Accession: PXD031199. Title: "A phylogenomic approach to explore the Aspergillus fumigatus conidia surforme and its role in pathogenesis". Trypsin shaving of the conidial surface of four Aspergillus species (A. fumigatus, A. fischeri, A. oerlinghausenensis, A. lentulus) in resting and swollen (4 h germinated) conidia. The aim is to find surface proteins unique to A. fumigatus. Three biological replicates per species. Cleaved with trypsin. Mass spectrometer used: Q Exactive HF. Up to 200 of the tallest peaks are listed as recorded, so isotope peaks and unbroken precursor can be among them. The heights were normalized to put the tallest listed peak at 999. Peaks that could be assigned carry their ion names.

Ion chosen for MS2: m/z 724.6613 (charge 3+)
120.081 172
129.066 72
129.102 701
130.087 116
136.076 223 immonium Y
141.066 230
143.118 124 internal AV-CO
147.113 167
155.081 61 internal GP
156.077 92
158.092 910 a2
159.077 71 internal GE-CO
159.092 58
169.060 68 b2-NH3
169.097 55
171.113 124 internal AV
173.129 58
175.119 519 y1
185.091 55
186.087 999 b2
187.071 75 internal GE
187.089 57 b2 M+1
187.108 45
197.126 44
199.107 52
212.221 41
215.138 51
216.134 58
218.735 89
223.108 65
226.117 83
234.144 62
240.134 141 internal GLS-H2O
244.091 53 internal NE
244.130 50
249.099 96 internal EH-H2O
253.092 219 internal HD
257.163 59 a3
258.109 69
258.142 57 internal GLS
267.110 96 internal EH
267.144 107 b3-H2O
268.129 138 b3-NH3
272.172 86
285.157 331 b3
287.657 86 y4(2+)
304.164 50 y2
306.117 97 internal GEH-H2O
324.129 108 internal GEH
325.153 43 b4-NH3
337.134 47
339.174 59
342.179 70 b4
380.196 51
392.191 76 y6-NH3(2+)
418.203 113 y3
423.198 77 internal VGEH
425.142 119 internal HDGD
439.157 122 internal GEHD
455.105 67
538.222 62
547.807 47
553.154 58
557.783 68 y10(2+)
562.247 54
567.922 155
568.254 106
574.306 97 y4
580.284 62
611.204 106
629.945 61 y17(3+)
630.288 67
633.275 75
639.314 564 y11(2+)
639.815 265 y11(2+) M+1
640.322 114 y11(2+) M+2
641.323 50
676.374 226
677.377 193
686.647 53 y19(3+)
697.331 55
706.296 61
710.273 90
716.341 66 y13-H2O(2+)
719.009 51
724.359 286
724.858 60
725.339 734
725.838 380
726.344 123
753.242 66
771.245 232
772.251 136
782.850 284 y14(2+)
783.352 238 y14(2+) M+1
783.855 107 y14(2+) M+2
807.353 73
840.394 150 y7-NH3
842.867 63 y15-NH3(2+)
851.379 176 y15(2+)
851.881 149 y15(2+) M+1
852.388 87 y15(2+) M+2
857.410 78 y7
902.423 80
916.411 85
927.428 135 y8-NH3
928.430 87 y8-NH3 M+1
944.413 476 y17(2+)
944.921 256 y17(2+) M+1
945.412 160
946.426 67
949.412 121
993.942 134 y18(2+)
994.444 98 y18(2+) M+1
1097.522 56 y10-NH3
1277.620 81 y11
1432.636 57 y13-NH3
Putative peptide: NAVGEHDGDYGLSGPERNER (prob. 0.99)
Matched intensity: 58%
Cleavages seen: 13 of 19
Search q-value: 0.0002
Observed mass: 2170.962 Da